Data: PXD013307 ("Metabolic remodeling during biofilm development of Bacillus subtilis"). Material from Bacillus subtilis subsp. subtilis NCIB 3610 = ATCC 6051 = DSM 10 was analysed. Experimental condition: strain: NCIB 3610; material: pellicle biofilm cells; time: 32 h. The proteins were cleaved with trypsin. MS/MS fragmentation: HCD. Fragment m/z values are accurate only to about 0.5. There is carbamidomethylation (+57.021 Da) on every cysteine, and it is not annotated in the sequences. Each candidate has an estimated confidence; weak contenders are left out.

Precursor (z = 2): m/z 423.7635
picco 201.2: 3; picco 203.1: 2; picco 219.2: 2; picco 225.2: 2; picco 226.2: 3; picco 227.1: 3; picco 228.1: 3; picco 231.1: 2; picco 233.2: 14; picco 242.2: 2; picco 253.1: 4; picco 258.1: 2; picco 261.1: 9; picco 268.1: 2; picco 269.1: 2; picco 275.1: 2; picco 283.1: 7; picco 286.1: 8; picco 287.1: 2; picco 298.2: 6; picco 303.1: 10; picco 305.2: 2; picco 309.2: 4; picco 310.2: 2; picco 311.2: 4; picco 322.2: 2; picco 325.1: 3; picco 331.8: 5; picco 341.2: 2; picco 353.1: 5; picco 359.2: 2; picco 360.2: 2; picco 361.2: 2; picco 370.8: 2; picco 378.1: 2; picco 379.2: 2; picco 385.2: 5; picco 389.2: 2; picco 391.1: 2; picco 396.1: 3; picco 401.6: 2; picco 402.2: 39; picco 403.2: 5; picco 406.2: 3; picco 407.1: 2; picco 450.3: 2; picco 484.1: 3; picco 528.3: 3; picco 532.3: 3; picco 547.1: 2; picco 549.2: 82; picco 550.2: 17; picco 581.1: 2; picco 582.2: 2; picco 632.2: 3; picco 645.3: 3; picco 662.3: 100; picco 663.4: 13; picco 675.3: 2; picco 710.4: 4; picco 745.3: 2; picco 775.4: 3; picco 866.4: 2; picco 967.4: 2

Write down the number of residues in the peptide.
A total of 7 residues.

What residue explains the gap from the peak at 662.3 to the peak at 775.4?
The two peaks differ by 113.1; this matches leucine or isoleucine (L/I), residue mass 113.1.

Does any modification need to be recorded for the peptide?
None to report.

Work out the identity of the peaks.
- y2, 303.1
- y3, 402.2
- y4, 549.2
- y5, 662.3
- y6, 775.4
- b3, 298.2
- y2-NH3, 286.1
- y3-NH3, 385.2
- y4-NH3, 532.3
- y5-NH3, 645.3
- y3 isotope, 403.2
- y4 isotope, 550.2
- y5 isotope, 663.4

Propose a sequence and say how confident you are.
ALLFVQR
Certainty: 0.99

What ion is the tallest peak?
You are looking at y5 at m/z 662.3, which corresponds to the last 5 residues (LFVQR), charge 1+.